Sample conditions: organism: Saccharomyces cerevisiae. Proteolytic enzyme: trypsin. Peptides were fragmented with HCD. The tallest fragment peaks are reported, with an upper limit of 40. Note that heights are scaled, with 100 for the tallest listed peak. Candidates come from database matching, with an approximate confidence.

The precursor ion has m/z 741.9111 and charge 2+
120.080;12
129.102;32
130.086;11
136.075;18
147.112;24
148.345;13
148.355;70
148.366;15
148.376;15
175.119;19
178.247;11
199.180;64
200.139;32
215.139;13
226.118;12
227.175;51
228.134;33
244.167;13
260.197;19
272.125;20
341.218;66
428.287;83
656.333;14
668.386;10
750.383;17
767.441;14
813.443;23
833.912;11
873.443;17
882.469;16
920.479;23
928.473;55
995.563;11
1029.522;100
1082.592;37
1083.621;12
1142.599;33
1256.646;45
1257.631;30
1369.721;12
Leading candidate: ILNLTDEQQPALK
Probability: 0.99
Other candidates: nothing close
Modified residues: none | Calculated mass: 1481.8090 Da | Precursor mass error: -0.9 ppm | Explained intensity: 63% | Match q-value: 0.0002 | Neutral mass: 1481.808 Da
Peak identities: 129.10 y_1-H2O | 130.09 y_1-NH3 | 147.11 y_1 | 199.18 a_2 | 200.14 LN-CO internal | 215.14 LT internal | 226.12 QP internal | 227.18 b_2 | 228.13 LN internal | 260.20 y_2 | 341.22 b_3 | 428.29 y_4 | 813.44 y_7 | 928.47 y_8 | 1029.52 y_9 | 1142.60 y_10 | 1256.65 y_11 | 1369.72 y_12